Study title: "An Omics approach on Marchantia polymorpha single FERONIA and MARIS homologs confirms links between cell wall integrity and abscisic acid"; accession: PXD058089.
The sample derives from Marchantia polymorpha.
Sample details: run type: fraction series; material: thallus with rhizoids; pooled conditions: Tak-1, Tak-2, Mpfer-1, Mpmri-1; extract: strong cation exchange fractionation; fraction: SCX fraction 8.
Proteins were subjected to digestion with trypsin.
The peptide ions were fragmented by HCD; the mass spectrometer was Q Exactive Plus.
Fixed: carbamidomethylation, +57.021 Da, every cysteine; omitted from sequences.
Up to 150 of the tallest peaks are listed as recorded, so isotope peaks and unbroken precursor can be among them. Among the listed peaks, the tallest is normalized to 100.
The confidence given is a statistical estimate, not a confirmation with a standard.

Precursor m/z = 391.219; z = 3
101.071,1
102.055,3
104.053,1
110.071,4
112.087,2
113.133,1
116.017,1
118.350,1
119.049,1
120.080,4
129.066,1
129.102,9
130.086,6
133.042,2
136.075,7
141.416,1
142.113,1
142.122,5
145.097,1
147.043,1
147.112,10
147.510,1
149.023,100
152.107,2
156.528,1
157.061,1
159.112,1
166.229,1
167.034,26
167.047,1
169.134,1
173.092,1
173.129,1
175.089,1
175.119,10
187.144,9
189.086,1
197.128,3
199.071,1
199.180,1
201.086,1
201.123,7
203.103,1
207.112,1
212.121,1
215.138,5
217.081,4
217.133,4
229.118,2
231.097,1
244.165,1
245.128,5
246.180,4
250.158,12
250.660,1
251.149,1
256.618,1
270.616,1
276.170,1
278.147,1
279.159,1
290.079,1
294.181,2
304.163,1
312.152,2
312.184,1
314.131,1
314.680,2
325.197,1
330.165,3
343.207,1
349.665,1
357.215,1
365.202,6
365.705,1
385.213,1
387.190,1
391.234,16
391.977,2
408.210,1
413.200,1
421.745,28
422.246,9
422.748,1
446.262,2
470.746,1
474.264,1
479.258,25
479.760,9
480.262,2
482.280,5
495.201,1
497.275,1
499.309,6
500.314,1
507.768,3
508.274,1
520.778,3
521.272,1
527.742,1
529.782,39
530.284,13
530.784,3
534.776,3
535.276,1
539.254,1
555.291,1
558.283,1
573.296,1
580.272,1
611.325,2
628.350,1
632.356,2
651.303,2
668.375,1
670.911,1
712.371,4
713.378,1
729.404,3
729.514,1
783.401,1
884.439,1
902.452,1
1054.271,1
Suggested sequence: ITDITEPARR, 0.99
Mods: none | Chemical formula: C49H86N16O17 | Monoisotopic mass: 1170.6357 Da | Bonds covered: 7 of 9 | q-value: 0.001 | Cleavage: one end was not made by the enzyme | Residues the ladder does not order: P7-R9
Peaks accounted for: 102.055 immonium E | 112.087 immonium R-NH3 | 175.119 y1 | 187.144 a2 | 189.086 int TD-CO | 197.128 b2-H2O | 199.071 int TD-H2O | 201.123 int DI-CO | 203.103 int TE-CO | 215.138 b2 | 217.081 int TD | 229.118 int DI | 231.097 int TE | 250.158 y4 2+ | 250.660 y4 2+ iso1 | 312.152 b3-H2O | 314.680 y5 2+ | 325.197 int PAR | 330.165 b3 | 365.202 y6 2+ | 365.705 y6 2+ iso1 | 385.213 parent-H2O 3+ | 421.745 y7 2+ | 422.246 y7 2+ iso1 | 422.748 y7 2+ iso2 | 470.746 y8-NH3 2+ | 479.258 y8 2+ | 479.760 y8 2+ iso1 | 480.262 y8 2+ iso2 | 482.280 y4-NH3 | 499.309 y4 | 500.314 y4 iso1 | 520.778 y9-H2O 2+ | 521.272 y9-NH3 2+ | 529.782 y9 2+ | 530.284 y9 2+ iso1 | 530.784 y9 2+ iso2 | 611.325 y5-NH3 | 628.350 y5 | 712.371 y6-NH3 | 713.378 y6-NH3 iso1 | 729.404 y6